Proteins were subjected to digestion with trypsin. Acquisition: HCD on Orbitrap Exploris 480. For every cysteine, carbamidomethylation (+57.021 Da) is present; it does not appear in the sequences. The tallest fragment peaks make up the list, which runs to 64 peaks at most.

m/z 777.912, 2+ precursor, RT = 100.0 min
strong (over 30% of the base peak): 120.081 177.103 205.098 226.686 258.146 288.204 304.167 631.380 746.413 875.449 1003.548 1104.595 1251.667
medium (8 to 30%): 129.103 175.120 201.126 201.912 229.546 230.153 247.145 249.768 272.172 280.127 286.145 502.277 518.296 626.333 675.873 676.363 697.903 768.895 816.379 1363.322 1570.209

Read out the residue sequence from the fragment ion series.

The precursor ion (m/z 777.912, charge 2+) has a neutral mass of 1553.809 Da.

The y-ion series, read from the C-terminus, with a start of 19.018 (water plus a proton):
y1 175.120: +156.102 = R
y2 288.204: +113.084 = L/I
y4 518.296: +230.092 = a mass that would fit E + T, or M + V
y5 631.380: +113.084 = L/I
y6 746.413: +115.033 = D
y7 875.449: +129.036 = E
y8 1003.548: +128.099 = K
y9 1104.595: +101.047 = T
y10 1251.667: +147.072 = F
Delta (MH+ - last y): 303.15 = a mass that would fit F + R, or M(+15.99) + R

Here is the b series, read from the N-terminus and starting from a proton (1.007):
b2 205.098: +204.091 = a mass that would fit F + G
b3 304.167: +99.069 = V

Putting the steps together: {204.091}VFTKEDL{230.092}LR. This is not a full sequence. L stands for leucine or isoleucine, which have the same mass.

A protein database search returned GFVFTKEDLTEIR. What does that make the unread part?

204.091 = GF (calculated 204.090)
230.092 = TE (calculated 230.090)
Whole peptide: calculated 1553.809 Da, measured 1553.809.

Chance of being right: 99%
Peak assignments: y9 = 1104.595, y10 = 1251.667, b2 = 205.098, y8 = 1003.548, y7 = 875.449, b3 = 304.167, immonium F = 120.081, a2 = 177.103, y2 = 288.204, y6 = 746.413, y5 = 631.380, int(KE) = 258.146, y8^2 = 502.277, y10^2 = 626.333, y11^2 = 675.873, y4 = 518.296, int(FV) = 247.145, y1 = 175.120, int(TK) = 230.153